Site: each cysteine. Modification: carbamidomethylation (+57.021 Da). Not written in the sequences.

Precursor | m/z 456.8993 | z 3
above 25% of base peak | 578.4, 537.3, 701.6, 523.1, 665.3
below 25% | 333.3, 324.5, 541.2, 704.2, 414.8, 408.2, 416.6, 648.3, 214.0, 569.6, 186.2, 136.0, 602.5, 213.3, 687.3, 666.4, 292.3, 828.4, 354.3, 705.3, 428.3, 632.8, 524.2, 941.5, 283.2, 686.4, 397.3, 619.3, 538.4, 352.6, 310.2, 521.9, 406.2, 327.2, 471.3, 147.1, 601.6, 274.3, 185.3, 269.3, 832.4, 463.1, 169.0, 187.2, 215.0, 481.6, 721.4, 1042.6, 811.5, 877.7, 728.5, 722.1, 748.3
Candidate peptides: {"NVITLYQENM[Oxidation]K": "99%"}
Elemental formula: C59H97N15O20S
Source protein: DNA integrity scanning protein DisA (disA, P37573)
Protein's organism: Bacillus subtilis
Precursor neutral mass: 1367.676 Da
Annotated peaks:
578.4: y9++
537.3: y4
665.3: y5
333.3: y5++
324.5: y5-H2O++ or y5-NH3++
541.2: b5
704.2: b6
414.8: y6++
408.2: y3
416.6: b7++
648.3: y5-NH3
214.0: b2
569.6: y9-H2O++ or y9-NH3++
186.2: a2
136.0: imm. Y
687.3: b6-NH3
666.4: y5 isotope
828.4: y6
705.3: b6 isotope
428.3: b4
941.5: y7
686.4: b6-H2O
310.2: b3-NH3
521.9: y8++
327.2: b3
471.3: y7++
147.1: y1
832.4: b7

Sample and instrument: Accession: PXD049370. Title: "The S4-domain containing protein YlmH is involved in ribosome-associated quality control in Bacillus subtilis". Sample source (organism): Bacillus subtilis subsp. subtilis str. 168. Experimental condition: strain: 168; material: cells; medium: LB; extract: anti-FLAG affinity pull-down, in-gel tryptic digest. The proteins had been digested by trypsin. Spectra were acquired on Q Exactive Plus. Fragments were measured at unit resolution, so match them within 0.5 m/z.